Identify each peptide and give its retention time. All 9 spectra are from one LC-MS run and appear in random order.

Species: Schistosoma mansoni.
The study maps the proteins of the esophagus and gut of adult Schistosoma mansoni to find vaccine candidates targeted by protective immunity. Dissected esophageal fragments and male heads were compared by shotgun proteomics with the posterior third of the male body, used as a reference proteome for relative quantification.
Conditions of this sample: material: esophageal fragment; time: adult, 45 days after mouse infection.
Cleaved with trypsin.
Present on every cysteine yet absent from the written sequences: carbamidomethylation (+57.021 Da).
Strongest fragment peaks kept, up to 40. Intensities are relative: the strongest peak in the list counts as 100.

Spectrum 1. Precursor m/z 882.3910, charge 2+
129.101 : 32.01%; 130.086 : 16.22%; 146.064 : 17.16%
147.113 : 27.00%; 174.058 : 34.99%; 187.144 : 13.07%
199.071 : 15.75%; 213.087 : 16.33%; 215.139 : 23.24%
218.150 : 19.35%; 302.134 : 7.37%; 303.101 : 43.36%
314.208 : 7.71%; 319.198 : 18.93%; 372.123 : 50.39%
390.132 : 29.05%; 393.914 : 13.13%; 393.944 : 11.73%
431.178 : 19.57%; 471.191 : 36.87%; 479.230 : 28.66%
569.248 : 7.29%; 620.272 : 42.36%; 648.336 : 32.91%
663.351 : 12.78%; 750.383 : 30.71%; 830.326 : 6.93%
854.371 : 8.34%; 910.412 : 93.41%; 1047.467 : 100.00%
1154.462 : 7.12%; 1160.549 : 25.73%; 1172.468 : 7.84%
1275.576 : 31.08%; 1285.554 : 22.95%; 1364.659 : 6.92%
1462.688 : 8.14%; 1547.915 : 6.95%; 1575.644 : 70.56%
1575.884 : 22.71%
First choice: [Acetyl]-MESVDIHCSALCTAK
Est. probability: 0.99
Fragment assignments: y1-H2O (129.101) | y1-NH3 (130.086) | a1 (146.064) | y1 (147.113) | b1 (174.058) | y2 (218.150) | internal SVD (302.134) | b2 (303.101) | y3 (319.198) | b3-H2O (372.123) | b3 (390.132) | internal ESVD (431.178) | b4-H2O (471.191) | y4 (479.230) | y6 (663.351) | y7 (750.383) | b7 (854.371) | y8 (910.412) | y9 (1047.467) | b10-H2O (1154.462) | y10 (1160.549) | b10 (1172.468) | y11 (1275.576) | b11 (1285.554)
Recorded at 50.1 min

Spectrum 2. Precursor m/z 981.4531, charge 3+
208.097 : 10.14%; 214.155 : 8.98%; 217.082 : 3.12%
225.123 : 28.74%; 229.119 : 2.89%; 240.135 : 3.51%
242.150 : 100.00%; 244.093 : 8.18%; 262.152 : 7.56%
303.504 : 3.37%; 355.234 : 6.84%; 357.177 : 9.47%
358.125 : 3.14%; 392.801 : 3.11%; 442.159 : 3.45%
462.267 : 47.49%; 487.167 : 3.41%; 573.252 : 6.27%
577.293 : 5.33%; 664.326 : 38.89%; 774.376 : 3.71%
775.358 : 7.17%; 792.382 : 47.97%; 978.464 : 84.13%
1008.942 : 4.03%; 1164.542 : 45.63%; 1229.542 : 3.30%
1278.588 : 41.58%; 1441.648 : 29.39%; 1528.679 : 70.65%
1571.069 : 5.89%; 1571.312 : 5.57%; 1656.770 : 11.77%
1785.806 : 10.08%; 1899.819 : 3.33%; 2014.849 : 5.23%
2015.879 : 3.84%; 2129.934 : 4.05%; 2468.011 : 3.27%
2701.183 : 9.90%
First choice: LQIDQSEIDDEKSYNWWQSDSLSR
Est. probability: 0.99
Fragment assignments: a2 (214.155) | internal SE (217.082) | b2-NH3 (225.123) | internal ID (229.119) | b2 (242.150) | internal DQ (244.093) | y2 (262.152) | b3 (355.234) | internal QID (357.177) | y4 (462.267) | y5 (577.293) | y6 (664.326) | y7-H2O (774.376) | y7-NH3 (775.358) | y7 (792.382) | y8 (978.464) | y9 (1164.542) | y10 (1278.588) | y11 (1441.648) | y12 (1528.679) | y13 (1656.770) | y14 (1785.806) | y16 (2015.879) | y22 (2701.183)
Recorded at 61.2 min

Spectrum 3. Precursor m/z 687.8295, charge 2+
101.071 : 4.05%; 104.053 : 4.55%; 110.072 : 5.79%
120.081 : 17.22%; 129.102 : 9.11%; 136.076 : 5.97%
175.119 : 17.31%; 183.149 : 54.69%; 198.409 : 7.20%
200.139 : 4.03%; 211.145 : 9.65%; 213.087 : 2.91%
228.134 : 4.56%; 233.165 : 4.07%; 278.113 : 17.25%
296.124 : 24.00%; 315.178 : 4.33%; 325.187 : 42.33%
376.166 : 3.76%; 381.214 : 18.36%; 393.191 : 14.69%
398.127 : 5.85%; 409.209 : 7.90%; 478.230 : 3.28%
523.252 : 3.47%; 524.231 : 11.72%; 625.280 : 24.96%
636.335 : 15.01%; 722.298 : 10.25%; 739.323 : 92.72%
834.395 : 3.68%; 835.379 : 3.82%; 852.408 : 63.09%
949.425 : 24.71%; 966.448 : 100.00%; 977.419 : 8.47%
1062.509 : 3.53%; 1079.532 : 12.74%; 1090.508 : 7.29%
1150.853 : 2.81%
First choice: [Gln->pyro-Glu]-QSPINLNTMSMR
Est. probability: 0.99
Fragment assignments: immonium Q (101.071) | immonium M (104.053) | y1 (175.119) | internal PI-CO (183.149) | internal IN-CO (200.139) | internal PI (211.145) | internal IN (228.134) | b3-H2O (278.113) | b3 (296.124) | internal PIN (325.187) | y3-NH3 (376.166) | a4 (381.214) | y3 (393.191) | b4 (409.209) | b5 (523.252) | y4 (524.231) | y5 (625.280) | b6 (636.335) | y6-NH3 (722.298) | y6 (739.323) | b8-NH3 (834.395) | y7-NH3 (835.379) | y7 (852.408) | y8-NH3 (949.425) | y8 (966.448) | y9-NH3 (1062.509) | y9 (1079.532)
Recorded at 62.5 min

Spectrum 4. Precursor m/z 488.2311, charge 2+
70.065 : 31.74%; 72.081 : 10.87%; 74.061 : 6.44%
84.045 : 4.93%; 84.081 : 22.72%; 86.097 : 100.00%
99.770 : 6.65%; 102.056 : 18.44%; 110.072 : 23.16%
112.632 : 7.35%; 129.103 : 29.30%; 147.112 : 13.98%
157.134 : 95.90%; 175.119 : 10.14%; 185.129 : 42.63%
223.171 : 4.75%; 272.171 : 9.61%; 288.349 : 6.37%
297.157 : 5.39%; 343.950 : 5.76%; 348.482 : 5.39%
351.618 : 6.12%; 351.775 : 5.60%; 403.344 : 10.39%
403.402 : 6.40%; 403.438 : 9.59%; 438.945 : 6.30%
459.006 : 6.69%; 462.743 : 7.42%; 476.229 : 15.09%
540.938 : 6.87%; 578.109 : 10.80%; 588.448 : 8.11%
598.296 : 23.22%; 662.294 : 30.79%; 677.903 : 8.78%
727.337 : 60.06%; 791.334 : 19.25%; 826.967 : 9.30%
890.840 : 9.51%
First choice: AIEGEGM[Oxidation]PR
Est. probability: 0.99
Fragment assignments: immonium P (70.065) | immonium E-H2O (84.045) | immonium L/I (86.097) | immonium E (102.056) | a2 (157.134) | y1 (175.119) | b2 (185.129) | y2 (272.171) | y4 (476.229) | y6-CH4SO (598.296) | y6 (662.294) | y7-CH4SO (727.337) | y7 (791.334)
Recorded at 19.0 min

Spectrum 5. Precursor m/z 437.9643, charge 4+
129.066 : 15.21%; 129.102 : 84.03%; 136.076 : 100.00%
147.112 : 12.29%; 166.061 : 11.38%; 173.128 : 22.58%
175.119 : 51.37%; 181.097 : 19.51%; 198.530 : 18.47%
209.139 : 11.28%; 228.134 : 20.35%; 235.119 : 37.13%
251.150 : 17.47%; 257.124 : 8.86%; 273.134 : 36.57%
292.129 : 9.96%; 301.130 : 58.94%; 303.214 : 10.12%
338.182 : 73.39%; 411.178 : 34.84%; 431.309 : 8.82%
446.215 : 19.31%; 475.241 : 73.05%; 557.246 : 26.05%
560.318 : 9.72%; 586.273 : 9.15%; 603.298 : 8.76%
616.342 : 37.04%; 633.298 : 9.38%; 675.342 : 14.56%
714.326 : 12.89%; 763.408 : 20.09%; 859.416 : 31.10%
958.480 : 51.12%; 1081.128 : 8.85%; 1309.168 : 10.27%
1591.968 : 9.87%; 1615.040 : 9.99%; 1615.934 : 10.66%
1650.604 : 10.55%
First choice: HYQQPHVQQQHYR
Est. probability: 0.99
Fragment assignments: immonium Y (136.076) | y1 (175.119) | internal VQ (228.134) | internal PH (235.119) | internal QQ (257.124) | a2 (273.134) | internal YQ (292.129) | b2 (301.130) | y2 (338.182) | b3-H2O (411.178) | y3 (475.241) | b4 (557.246) | y4-NH3 (586.273) | y4 (603.298) | y5-NH3 (714.326) | y6 (859.416) | y7 (958.480)
Recorded at 20.6 min

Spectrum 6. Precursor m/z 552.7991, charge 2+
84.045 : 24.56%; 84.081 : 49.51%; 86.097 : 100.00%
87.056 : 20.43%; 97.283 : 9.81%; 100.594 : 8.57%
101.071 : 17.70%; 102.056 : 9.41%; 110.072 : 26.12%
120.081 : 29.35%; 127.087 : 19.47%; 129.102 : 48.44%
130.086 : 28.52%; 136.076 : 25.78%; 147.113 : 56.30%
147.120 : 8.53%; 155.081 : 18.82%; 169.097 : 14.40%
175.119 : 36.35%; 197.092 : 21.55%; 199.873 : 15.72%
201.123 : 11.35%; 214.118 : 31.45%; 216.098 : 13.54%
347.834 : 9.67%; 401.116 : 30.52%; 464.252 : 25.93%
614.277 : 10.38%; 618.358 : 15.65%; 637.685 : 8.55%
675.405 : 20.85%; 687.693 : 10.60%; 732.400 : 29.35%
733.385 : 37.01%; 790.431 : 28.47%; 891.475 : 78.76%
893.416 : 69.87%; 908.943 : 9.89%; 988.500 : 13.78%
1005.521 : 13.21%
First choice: VNTDNTSLLK
Est. probability: 0.99
Fragment assignments: immonium K-NH3 (84.081) | immonium L/I (86.097) | immonium N (87.056) | y1-H2O (129.102) | y1-NH3 (130.086) | y1 (147.113) | b2-NH3 (197.092) | b2 (214.118) | y6 (675.405) | y7 (790.431) | y8 (891.475) | y9-NH3 (988.500) | y9 (1005.521)
Recorded at 31.7 min

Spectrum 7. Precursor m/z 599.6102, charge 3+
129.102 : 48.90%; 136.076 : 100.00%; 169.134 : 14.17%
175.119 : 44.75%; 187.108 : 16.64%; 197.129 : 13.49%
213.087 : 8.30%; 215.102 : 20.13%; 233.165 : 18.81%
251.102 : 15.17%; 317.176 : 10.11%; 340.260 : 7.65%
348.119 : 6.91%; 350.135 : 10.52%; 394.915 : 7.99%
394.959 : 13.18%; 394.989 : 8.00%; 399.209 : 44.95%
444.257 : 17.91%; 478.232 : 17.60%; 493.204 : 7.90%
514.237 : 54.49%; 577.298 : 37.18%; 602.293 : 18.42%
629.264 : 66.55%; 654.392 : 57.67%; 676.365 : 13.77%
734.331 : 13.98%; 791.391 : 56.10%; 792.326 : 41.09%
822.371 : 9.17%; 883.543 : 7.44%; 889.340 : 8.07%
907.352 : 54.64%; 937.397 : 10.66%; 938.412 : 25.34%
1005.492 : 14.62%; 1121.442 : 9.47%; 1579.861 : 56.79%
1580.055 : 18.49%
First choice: KSDFVVDVDYDDSHR
Est. probability: 0.99
Fragment assignments: immonium Y (136.076) | y1 (175.119) | internal VD-CO (187.108) | internal VD (215.102) | internal SDF (350.135) | y3 (399.209) | b4 (478.232) | y4 (514.237) | b5 (577.298) | y5 (629.264) | b6 (676.365) | b7 (791.391) | y6 (792.326) | y7-H2O (889.340) | y7 (907.352) | b9 (1005.492) | y9 (1121.442)
Recorded at 38.9 min

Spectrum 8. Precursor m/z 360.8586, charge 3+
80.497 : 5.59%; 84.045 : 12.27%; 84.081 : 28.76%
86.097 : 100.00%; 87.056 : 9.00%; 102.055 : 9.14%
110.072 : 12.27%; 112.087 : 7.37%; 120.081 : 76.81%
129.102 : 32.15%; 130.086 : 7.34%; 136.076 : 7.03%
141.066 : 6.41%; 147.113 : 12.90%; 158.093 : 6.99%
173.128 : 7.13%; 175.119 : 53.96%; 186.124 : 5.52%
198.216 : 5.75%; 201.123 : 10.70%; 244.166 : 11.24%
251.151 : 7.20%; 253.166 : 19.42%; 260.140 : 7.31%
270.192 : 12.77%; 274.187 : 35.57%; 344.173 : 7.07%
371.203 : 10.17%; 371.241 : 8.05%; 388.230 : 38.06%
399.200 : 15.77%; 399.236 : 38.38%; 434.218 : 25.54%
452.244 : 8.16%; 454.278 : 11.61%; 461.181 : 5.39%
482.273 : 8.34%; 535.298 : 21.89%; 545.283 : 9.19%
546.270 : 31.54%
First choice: IREM[Oxidation]FNVR
Est. probability: 0.99
Fragment assignments: immonium E-H2O (84.045) | immonium L/I (86.097) | immonium N (87.056) | immonium E (102.055) | immonium R-NH3 (112.087) | immonium F (120.081) | y1-NH3 (158.093) | y1 (175.119) | b2-NH3 (253.166) | b2 (270.192) | y2 (274.187) | y3-NH3 (371.203) | a3 (371.241) | y3 (388.230) | b3 (399.236) | b4-CH4SO (482.273) | y4 (535.298) | b4 (546.270)
Recorded at 28.0 min

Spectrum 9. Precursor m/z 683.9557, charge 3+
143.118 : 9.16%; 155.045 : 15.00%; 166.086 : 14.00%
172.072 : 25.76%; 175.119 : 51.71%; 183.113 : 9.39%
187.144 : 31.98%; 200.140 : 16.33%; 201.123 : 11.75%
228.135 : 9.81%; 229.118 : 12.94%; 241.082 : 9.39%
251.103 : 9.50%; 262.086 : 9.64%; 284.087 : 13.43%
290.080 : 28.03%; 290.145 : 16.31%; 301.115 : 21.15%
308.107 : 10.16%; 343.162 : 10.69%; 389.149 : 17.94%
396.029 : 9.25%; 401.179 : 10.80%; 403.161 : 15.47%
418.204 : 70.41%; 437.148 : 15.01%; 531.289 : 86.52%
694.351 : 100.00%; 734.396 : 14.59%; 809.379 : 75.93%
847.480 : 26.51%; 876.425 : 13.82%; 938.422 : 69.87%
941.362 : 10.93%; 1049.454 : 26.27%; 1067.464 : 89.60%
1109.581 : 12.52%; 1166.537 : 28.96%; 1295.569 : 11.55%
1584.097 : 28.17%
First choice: GNEFFCEVEEDYIQDR
Est. probability: 0.99
Fragment assignments: b2-NH3 (155.045) | b2 (172.072) | y1 (175.119) | internal EV-CO (201.123) | internal EV (229.118) | internal CE-CO (262.086) | b3-NH3 (284.087) | internal CE (290.080) | y2 (290.145) | b3 (301.115) | internal FC (308.107) | internal CEV (389.149) | y3-NH3 (401.179) | y3 (418.204) | internal FCE (437.148) | y4 (531.289) | y5 (694.351) | y6 (809.379) | y7 (938.422) | y8-H2O (1049.454) | y8 (1067.464) | y9 (1166.537) | y10 (1295.569)
Recorded at 66.8 min